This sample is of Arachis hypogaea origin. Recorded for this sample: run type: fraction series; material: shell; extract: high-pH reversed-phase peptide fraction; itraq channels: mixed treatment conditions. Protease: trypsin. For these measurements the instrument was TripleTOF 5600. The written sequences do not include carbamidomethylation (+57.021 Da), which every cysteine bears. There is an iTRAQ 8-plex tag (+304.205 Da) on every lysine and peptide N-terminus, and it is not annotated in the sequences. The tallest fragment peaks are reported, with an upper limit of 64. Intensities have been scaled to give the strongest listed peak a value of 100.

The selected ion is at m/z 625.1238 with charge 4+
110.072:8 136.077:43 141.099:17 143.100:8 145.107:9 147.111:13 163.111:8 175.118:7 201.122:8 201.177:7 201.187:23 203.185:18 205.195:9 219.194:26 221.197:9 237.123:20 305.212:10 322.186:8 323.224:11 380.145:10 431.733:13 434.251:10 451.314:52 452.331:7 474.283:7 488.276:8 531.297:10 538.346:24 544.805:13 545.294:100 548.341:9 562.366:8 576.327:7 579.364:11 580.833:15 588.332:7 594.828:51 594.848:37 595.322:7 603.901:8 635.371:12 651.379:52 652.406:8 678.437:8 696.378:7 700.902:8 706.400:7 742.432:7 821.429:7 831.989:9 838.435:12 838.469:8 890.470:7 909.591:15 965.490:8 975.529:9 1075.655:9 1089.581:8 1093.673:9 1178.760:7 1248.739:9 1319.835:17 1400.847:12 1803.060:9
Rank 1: no reliable match
Precursor neutral mass: 2496.466 Da